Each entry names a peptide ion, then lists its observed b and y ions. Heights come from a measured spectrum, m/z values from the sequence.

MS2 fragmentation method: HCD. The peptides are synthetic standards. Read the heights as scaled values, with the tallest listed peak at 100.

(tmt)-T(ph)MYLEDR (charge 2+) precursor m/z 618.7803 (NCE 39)
175.12 (100) y1
290.15 (47) y2
411.18 (8) b1
419.19 (4) y3
532.27 (8) y4
695.34 (16) y5
705.29 (8) b3
826.38 (13) y6

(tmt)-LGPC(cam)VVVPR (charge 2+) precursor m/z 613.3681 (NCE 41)
175.12 (41) y1
272.17 (69) y2
343.25 (47) b1
371.24 (16) y3
400.28 (39) b2
413.73 (1) y7^2
470.31 (16) y4
497.33 (3) b3
569.38 (13) y5
657.36 (78) b4
756.43 (100) b5
826.46 (22) y7
855.50 (59) b6
883.48 (67) y8
954.56 (12) b7

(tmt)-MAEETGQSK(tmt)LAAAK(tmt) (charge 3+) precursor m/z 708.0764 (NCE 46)
361.21 (100) b1
376.28 (74) y1
432.25 (63) b2
447.31 (53) y2
518.35 (60) y3
530.37 (9) y6^2
561.29 (85) b3
573.88 (6) y7^2
589.39 (67) y4
690.33 (67) b4
702.47 (38) y5
710.88 (22) b9^2
716.95 (5) y10^2
767.42 (14) b10^2
791.38 (29) b5
802.94 (9) b11^2
838.46 (6) b12^2
848.40 (27) b6
976.46 (40) b7
1063.49 (24) b8

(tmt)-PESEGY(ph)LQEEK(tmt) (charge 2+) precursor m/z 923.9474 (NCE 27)
376.28 (100) y1
456.27 (89) b2
505.32 (67) y2
543.30 (26) b3
634.36 (26) y3
672.34 (71) b4
729.36 (10) b5
762.42 (18) y4
972.39 (26) b6
1085.48 (11) b7
1175.55 (34) y7
1213.53 (19) b8
1342.58 (33) b9
1471.62 (36) b10

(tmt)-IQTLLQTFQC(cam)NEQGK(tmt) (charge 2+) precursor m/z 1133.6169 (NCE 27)
343.25 (89) b1
376.28 (35) y1
433.30 (71) y2
471.31 (68) b2
561.36 (54) y3
572.36 (55) b3
685.44 (100) b4
690.40 (18) y4
798.53 (82) b5
804.44 (18) y5
926.59 (59) b6
962.49 (6) y14^2
964.47 (28) y6
1027.63 (30) b7
1092.53 (27) y7
1174.70 (11) b8
1239.60 (22) y8
1302.76 (11) b9
1340.65 (25) y9
1462.79 (3) b10
1468.71 (18) y10
1694.87 (2) y12

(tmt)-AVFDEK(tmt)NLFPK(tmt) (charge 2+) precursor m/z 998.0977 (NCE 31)
301.21 (12) b1
376.28 (7) y1
400.28 (13) b2
473.33 (100) y2
547.34 (6) b3
602.89 (7) y6^2
620.40 (18) y3
631.86 (4) b7^2
662.37 (24) b4
667.42 (30) y7^2
688.40 (9) b8^2
724.93 (3) y8^2
733.48 (6) y4
761.94 (25) b9^2
791.41 (6) b5
798.46 (5) y9^2
810.46 (3) b10^2
847.52 (7) y5
848.00 (6) y10^2
1148.67 (6) b6
1204.78 (5) y6
1262.71 (10) b7
1333.82 (10) y7
1375.80 (15) b8
1448.85 (3) y8
1522.87 (31) b9
1595.92 (4) y9
1694.99 (2) y10

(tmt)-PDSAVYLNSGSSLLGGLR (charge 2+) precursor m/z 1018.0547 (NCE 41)
175.12 (51) y1
288.20 (6) y2
345.22 (7) y3
402.25 (13) y4
442.25 (100) b2
515.33 (11) y5
529.28 (50) b3
600.32 (63) b4
628.41 (6) y6
699.39 (63) b5
859.50 (11) y9
862.45 (48) b6
946.53 (34) y10
975.53 (17) b7
1060.57 (10) y11
1336.72 (13) y13
1593.86 (11) y16

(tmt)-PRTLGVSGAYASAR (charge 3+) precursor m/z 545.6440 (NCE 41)
175.12 (100) y1
242.17 (24) b2^2
246.16 (11) y2
284.15 (5) y5^2
292.69 (13) b3^2
333.19 (30) y3
349.23 (6) b4^2
377.74 (41) b5^2
404.23 (68) y4
427.28 (13) b6^2
470.79 (18) b7^2
483.32 (2) b2
499.30 (61) b8^2
534.82 (96) b9^2
567.29 (37) y5
584.37 (2) b3
616.35 (38) b10^2
638.33 (19) y6
651.87 (15) b11^2
654.85 (1) y13^2
695.35 (48) y7
697.46 (2) b4
754.48 (18) b5
782.38 (70) y8
853.55 (6) b6
881.45 (6) y9
938.47 (18) y10
940.58 (1) b7
997.60 (9) b8
1051.55 (8) y11
1068.64 (15) b9
1152.60 (6) y12
1231.70 (2) b10

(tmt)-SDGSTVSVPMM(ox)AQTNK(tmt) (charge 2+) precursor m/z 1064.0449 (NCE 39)
317.20 (16) b1
376.28 (36) y1
432.23 (64) b2
489.25 (14) b3
490.32 (36) y2
576.28 (24) b4
591.37 (37) y3
677.33 (51) b5
719.42 (22) y4
776.40 (50) b6
790.46 (23) y5
863.43 (100) b7
937.50 (2) y6
962.50 (59) b8
1059.55 (3) b9
1165.59 (15) y8
1190.59 (6) b10

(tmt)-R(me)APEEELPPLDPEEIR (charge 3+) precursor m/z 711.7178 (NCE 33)
175.12 (4) y1
288.20 (13) y2
322.17 (2) y5^2
349.21 (4) b4^2
413.73 (6) b5^2
417.25 (3) y3
478.26 (55) b6^2
484.76 (10) y8^2
533.28 (100) y9^2
534.80 (71) b7^2
583.32 (25) b8^2
631.85 (1) b9^2
643.34 (59) y5
688.39 (3) b10^2
697.42 (1) b4
745.91 (30) b11^2
758.37 (5) y6
826.46 (2) b5
871.45 (3) y7
923.48 (2) b14^2
955.50 (16) b6
968.50 (19) y8
1065.56 (21) y9
1068.59 (26) b7
1178.64 (1) y10

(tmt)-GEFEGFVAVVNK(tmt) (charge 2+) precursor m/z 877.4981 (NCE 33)
287.19 (21) b1
376.28 (74) y1
416.23 (72) b2
490.32 (100) y2
563.30 (32) b3
589.39 (88) y3
688.46 (44) y4
692.35 (65) b4
749.37 (31) b5
759.49 (67) y5
858.56 (35) y6
896.44 (70) b6
995.50 (53) b7
1005.63 (9) y7
1062.65 (32) y8
1066.54 (59) b8
1165.61 (45) b9
1191.69 (13) y9
1264.68 (27) b10
1338.76 (12) y10
1378.72 (9) b11
1467.80 (2) y11

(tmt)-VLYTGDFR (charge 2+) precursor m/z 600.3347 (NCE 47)
175.12 (38) y1
322.19 (100) y2
329.24 (39) b1
442.32 (27) b2
494.24 (1) y4
595.28 (2) y5
605.39 (9) b3
706.43 (1) b4
763.46 (2) b5
878.48 (5) b6

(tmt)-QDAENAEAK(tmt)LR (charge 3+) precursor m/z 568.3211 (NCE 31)
175.12 (65) y1
288.20 (8) y2
358.23 (16) b1
358.75 (64) y4^2
423.27 (5) y5^2
458.79 (11) y6^2
473.26 (64) b2
515.81 (53) y7^2
615.85 (100) y9^2
708.38 (45) b9^2
764.92 (58) b10^2
787.38 (33) b5
858.42 (15) b6
987.46 (26) b7
1030.62 (7) y7

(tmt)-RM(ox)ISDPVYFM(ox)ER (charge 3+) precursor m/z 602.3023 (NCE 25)
175.12 (2) y1
424.73 (100) b5^2
479.23 (2) y7^2
522.79 (2) b7^2
598.27 (1) y4
604.32 (1) b8^2
761.33 (3) y5
815.89 (2) b11^2
957.45 (41) y7